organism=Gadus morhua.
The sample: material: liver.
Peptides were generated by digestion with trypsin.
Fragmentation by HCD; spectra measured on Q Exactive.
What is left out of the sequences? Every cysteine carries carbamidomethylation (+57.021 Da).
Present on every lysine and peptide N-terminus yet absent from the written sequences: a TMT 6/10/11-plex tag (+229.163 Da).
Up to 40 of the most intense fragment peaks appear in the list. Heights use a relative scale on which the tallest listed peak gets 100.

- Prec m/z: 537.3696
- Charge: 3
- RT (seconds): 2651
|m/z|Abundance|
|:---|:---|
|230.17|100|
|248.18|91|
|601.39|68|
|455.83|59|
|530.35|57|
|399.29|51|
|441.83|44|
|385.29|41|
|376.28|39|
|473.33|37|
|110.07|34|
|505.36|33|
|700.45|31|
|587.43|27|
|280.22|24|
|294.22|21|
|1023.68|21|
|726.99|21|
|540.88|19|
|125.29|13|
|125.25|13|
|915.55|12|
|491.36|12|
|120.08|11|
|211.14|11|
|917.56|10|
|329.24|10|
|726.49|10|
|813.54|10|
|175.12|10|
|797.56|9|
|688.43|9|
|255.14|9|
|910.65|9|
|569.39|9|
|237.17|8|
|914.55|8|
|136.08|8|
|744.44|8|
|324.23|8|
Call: KPLIVAGPK [0.99]
PTMs: only the fixed ones
Formula: C68[13C]12H139N14[15N]3O16
Explained intensity: 61%
From protein: 2-oxoadipate dehydrogenase complex component E1 (dhtkd1, A0A8C4ZBZ5)
Precursor neutral mass: 1609.087 Da
Fragment matches: internal-PL (211.14), tag ion (230.17), y2++ (237.17), b1++ (294.22), internal-PLI (324.23), y1+ (376.28), b3++ (399.29), b4++ (455.83), y2+ (473.33), b5++ (505.36), y3+ (530.35), b6++ (540.88), b7++ (569.39), b1+ (587.43), y4+ (601.39), y5+ (700.45), b3+ (797.56), y6+ (813.54), b4+ (910.65), y8+ (1023.68)